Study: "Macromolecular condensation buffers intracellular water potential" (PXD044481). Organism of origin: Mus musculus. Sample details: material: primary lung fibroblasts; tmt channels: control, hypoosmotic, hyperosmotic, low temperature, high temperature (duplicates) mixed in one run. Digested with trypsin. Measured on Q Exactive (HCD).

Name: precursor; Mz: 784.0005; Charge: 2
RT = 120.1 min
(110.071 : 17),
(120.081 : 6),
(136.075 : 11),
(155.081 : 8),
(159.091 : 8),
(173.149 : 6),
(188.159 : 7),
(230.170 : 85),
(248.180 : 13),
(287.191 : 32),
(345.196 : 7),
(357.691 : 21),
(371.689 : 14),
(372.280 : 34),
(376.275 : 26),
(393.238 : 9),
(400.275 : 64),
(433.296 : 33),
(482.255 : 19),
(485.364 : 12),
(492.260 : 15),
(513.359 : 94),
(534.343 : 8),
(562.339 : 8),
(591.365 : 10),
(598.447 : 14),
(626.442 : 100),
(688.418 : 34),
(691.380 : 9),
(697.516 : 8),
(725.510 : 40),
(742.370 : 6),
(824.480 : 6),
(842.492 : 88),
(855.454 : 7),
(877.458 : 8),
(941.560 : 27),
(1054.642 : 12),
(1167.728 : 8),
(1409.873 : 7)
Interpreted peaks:
- 376.28: y1 +K[+229.1629]
- 433.30: y2 +G
- 534.34: y3 +T
- 591.37: y4 +G
- 688.42: y5 +P
- 393.24: y6++ +P
- 842.49: y7 +G
- 941.56: y8 +V
- 1054.64: y9 +L
- 1167.73: y10 +L
- 287.19: b1 +[+229.1629]-G
- 400.28: b2 +I
- 513.36: b3 +L
- 626.44: b4 +L
- 725.51: b5 +V
- 824.48: y7-H2O
- 372.28: a2
- 485.36: a3
- 598.45: a4
- 697.52: a5
- 155.08: internal GP
- 230.17: intact tag
First choice: [+229.1629]-GILLVGPPGTGK[+229.1629]
ID confidence: high
Elemental formula: C67[13C]8H129N15[15N]2O18 | Monoisotopic mass: 1565.9911 Da | Share of listed intensity explained: 80% | Bonds covered: 11 of 11 | Order not shown by the fragments: none
Probably mixed in: [+229.1629]-DHPYIQYNVLWEEGK[+229.1629], charge 3, m/z 783.75; its peaks: b2 482.26, y3 562.34, y4 691.38, b4 742.37, b5 855.45, y5 877.46